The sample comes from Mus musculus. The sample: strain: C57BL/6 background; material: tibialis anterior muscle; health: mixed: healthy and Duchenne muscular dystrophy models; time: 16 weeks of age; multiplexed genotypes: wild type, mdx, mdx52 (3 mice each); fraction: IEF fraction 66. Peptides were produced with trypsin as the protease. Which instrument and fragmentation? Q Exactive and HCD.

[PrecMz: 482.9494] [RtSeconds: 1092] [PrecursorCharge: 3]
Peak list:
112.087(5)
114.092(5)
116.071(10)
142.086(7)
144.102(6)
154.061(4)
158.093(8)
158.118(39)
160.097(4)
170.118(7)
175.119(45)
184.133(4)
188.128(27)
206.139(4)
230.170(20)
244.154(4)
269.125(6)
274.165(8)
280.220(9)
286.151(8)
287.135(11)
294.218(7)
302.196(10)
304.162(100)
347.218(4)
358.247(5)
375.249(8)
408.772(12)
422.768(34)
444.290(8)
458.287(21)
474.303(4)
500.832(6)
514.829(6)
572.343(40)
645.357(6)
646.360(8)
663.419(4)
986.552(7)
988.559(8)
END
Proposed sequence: [+229.1629]-K[+229.1629]AGEALN[+0.9840]ER
Estimated probability: 99%
Share of listed intensity explained: 57%
Cleavages seen: 7 of 8
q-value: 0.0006
Residues the ladder does not order: A2-G3
Fragment ions: [(175.119, "y1"), (304.162, "y2"), (294.218, "b1^2"), (358.247, "b3^2"), (422.768, "b4^2"), (458.287, "b5^2"), (514.829, "b6^2"), (572.343, "b7^2"), (158.093, "y1-NH3"), (286.151, "y2-H2O"), (287.135, "y2-NH3"), (112.087, "Imm-R-NH3"), (230.170, "tag ion")]